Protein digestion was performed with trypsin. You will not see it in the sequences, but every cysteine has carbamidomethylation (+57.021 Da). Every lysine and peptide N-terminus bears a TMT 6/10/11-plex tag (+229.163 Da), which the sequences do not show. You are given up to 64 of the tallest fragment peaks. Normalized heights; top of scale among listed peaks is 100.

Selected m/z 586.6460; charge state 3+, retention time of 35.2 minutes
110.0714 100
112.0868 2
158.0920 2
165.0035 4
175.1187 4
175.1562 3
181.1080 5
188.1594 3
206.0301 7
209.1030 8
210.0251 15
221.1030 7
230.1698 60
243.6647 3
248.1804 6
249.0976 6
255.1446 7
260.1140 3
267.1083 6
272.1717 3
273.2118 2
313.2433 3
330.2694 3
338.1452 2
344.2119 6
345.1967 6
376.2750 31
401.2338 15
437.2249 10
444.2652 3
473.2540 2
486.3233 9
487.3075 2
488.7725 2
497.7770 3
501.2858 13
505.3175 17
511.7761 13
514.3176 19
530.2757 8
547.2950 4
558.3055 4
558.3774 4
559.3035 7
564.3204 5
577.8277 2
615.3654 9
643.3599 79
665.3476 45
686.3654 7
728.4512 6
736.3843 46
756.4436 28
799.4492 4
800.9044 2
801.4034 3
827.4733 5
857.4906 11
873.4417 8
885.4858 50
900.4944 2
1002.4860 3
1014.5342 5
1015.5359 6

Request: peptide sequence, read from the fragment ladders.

The precursor ion at m/z 586.6460 carries charge 3+, so its neutral mass is 1756.916 Da.

With water plus a proton (19.018) as the starting point, the y ladder from the C-terminus reads:
y1 376.2750: +357.2572 = K(+229.16)
y2 505.3175: +129.0425 = E
y3 665.3476: +160.0301 = C(+57.02)
y4 736.3843: +71.0367 = A
y5 873.4417: +137.0574 = H
y6 1002.4860: +129.0443 = E
From the last y ion to the whole peptide (MH+): 755.44 = residues not identified by this step

Start at 1.007 (a proton) and follow the b series from the N-terminus:
b1 344.2119: +343.2046 = N with the terminal +229.16
b2 401.2338: +57.0219 = G
b3 514.3176: +113.0838 = L/I
b4 643.3599: +129.0423 = E
b5 756.4436: +113.0837 = L/I
b6 885.4858: +129.0422 = E

The peptide comes out as NGIEIEHACEK, calculated mass 1756.918 Da. The masses do not tell L from I, so that choice is not read from the ladders.

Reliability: very high
Peak labels: 110.07 [imm. H], 181.11 [int. HA-CO], 209.10 [int. HA], 230.17 [intact tag], 249.10 [int. EH-H2O], 267.11 [int. EH], 338.15 [int. EHA], 344.21 [b1+], 376.28 [y1+], 401.23 [b2+], 437.22 [y5++], 486.32 [a3+], 487.31 [y2-H2O+], 505.32 [y2+], 511.78 [b7++], 514.32 [b3+], 547.30 [b8++], 615.37 [a4+], 643.36 [b4+], 665.35 [y3+], 728.45 [a5+], 736.38 [y4+], 756.44 [b5+], 857.49 [a6+], 873.44 [y5+], 885.49 [b6+], 1002.49 [y6+]